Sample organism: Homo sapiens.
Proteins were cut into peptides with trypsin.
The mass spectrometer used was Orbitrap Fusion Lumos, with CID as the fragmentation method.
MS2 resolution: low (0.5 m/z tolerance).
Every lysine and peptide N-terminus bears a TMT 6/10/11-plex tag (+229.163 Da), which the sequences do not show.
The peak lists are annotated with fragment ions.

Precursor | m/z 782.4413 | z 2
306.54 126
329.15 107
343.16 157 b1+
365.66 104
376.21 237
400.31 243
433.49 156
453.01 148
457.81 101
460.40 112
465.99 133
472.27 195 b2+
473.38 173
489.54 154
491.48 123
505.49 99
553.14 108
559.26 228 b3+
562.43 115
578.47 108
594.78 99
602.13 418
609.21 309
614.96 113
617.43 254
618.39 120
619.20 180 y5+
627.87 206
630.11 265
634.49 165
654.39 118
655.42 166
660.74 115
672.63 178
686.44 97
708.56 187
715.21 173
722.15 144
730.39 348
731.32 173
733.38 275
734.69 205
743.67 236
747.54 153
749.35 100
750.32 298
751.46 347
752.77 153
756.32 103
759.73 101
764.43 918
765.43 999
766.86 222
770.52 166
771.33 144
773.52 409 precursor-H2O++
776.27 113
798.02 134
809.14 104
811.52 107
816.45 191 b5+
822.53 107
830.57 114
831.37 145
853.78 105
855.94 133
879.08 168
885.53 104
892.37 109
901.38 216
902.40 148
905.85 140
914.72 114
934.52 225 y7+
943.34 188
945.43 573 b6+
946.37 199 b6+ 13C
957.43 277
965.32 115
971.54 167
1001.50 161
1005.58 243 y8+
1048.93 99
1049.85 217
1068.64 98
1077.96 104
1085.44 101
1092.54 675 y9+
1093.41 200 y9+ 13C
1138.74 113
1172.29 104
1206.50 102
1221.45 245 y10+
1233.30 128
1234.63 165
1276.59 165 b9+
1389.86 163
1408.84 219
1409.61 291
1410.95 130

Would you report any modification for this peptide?
None to report.

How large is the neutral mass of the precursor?
Applying (m/z − 1.00728) × 2 yields 1562.868 Da.

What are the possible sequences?
LESAWEIAFIR, probability 99%

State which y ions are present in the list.
y5, y7, y8, y9 and y10.

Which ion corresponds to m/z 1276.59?
It is b9+ at m/z 1276.59: the first 9 residues (LESAWEIAF), charge 1+.

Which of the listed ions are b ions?
b1, b2, b3, b5, b6 and b9.